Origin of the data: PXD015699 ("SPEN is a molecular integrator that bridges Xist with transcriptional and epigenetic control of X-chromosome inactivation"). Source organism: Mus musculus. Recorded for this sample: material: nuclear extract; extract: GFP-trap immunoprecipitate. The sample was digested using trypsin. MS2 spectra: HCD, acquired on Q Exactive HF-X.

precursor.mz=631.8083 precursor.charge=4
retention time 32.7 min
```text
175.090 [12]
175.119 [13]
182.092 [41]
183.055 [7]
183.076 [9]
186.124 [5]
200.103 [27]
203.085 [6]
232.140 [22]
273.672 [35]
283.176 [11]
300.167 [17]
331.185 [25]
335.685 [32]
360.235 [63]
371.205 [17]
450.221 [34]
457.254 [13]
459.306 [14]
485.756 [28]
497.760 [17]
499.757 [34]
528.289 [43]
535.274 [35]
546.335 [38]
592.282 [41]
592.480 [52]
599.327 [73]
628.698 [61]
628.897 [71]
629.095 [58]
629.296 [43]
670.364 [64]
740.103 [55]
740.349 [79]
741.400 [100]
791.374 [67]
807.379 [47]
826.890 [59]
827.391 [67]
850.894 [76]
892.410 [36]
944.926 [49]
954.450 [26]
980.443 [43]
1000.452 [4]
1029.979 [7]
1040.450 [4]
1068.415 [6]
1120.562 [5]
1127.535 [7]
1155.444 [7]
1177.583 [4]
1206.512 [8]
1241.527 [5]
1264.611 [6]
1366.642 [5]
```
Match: RGTAAAAAAMASETSGHQGYQGFRK
Probability: 90%
Molecular formula: C105H166N36O35S
Theoretical neutral mass: 2523.2037 Da
Precursor mass error: +0.2 ppm
Neutral mass: 2523.204 Da
Residues the ladder does not order: R1-A5, S12-T14, H17-K25
Matched peaks: b7++ 300.167, b8++ 335.685, b9++ 371.205, b5 457.254, b6 528.289, b7 599.327, b8 670.364, b9 741.400, y14++ 791.374, y15++ 826.890, y15++ M+1 827.391, y16++ 892.410, y18-H2O++ 954.450, b21-H2O++ 1000.452, y9 1120.562, y10 1177.583, y11 1264.611